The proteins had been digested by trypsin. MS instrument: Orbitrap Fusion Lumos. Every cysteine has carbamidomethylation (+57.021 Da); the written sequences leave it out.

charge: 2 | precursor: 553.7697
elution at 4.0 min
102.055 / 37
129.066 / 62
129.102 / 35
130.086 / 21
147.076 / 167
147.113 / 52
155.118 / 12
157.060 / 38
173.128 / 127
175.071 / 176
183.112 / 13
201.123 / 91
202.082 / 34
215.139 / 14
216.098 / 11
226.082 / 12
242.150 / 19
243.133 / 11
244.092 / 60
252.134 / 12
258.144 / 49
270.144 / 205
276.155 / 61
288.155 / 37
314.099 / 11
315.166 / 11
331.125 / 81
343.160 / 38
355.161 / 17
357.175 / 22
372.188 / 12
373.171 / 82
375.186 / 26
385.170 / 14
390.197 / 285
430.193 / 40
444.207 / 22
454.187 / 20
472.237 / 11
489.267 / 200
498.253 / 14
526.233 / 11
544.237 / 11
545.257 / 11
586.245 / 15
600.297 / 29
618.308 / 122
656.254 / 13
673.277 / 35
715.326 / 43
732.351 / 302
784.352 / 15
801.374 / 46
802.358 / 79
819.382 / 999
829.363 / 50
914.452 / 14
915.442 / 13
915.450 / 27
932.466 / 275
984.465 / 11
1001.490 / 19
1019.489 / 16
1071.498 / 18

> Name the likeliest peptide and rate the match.
SSLSNEVNEK
Reliability: 0.99

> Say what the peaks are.
102.055 → imm. E
129.102 → y1-H2O
130.086 → y1-NH3
147.076 → a2
147.113 → y1
157.060 → b2-H2O
173.128 → int(SL-CO)
175.071 → b2
183.112 → int(SL-H2O)
201.123 → int(SL)
202.082 → int(SN)
216.098 → int(NE-CO)
226.082 → int(NE-H2O)
244.092 → int(NE)
258.144 → y2-H2O
270.144 → b3-H2O
276.155 → y2
288.155 → b3
315.166 → int(LSN)
331.125 → int(SNE)
343.160 → int(NEV)
357.175 → b4-H2O
372.188 → y3-H2O
373.171 → y3-NH3
375.186 → b4
390.197 → y3
430.193 → int(SNEV)
444.207 → int(LSNE)
472.237 → y4-NH3
489.267 → y4
545.257 → precursor-NH3++
600.297 → y5-H2O
618.308 → y5
715.326 → y6-NH3
732.351 → y6
801.374 → y7-H2O
802.358 → y7-NH3
819.382 → y7
914.452 → y8-H2O
915.442 → y8-NH3
932.466 → y8
1001.490 → y9-H2O
1019.489 → y9

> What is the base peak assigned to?
The ion y7 accounts for m/z 819.382: the last 7 residues (SNEVNEK), charge 1+.